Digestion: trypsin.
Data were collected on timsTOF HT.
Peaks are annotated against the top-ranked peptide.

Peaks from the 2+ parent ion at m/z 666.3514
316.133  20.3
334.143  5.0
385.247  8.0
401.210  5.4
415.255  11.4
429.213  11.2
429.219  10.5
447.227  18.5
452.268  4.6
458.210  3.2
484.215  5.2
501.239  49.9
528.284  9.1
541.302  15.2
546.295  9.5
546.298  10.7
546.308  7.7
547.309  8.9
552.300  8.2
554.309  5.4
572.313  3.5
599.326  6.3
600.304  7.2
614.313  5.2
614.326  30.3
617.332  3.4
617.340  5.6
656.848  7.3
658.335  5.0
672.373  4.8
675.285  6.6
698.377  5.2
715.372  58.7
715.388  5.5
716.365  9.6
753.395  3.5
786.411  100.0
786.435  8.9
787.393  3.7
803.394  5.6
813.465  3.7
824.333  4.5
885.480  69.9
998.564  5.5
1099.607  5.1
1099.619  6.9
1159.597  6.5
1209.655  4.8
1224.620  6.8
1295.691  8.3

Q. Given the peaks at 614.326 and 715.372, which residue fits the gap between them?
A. Measured gap 101.046 versus residue mass 101.048: a match to threonine (T).

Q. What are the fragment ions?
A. 501.239 [y5]; 614.326 [y6 +L]; 715.372 [y7 +T]; 786.411 [y8 +A]; 885.480 [y9 +V]; 998.564 [y10 +L]; 1099.607 [y11 +T]; 334.143 [b3 +MTT]; 447.227 [b4 +L]; 546.295 [b5 +V]; 617.332 [b6 +A]; 484.215 [y5-NH3]; 541.302 [y11-H2O 2+]; 316.133 [b3-H2O]; 429.219 [b4-H2O]; 528.284 [b5-H2O]; 599.326 [b6-H2O]; 385.247 [internal-TLVA]; 415.255 [internal-TTLV]

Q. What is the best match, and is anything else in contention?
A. MTTLVATLPDGGR
How sure: 0.99
Competing matches: none

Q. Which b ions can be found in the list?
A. b3, b4, b5 and b6.

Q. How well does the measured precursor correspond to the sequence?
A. m/z (calc) = 666.3530; error = -2.4 ppm.